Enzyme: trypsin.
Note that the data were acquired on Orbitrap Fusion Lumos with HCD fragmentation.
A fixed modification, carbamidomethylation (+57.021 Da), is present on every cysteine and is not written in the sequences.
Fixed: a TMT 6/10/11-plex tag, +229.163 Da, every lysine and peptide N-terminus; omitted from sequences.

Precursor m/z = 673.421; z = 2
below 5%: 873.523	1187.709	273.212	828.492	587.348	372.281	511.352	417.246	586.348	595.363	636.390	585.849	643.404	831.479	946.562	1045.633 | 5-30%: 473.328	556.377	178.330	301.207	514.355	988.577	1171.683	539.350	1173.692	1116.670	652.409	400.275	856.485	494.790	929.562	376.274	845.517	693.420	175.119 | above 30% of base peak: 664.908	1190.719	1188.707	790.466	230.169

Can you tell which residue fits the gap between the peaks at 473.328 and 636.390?
The gap amounts to 163.062; the matching residue is tyrosine (Y) at residue mass 163.063.

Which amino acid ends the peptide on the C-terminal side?
Residue: lysine (K).

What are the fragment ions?
376.27 y1, 473.33 y2, 636.39 y3, 790.47 y5, 946.56 y6, 1045.63 y7, 301.21 b1, 400.28 b2, 556.38 b3, 539.35 b3-17, 856.49 b6-17, 273.21 a1, 372.28 a2, 664.91 prec-17^2+, 230.17 intact tag

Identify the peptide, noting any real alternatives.
AVRPGYPK
Confidence: 99%

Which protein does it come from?
Vitronectin (VTN, P04004), residues 187 to 194.

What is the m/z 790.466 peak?
The annotation at m/z 790.466 is y5, which stands for the last 5 residues (PGYPK), charge 1+.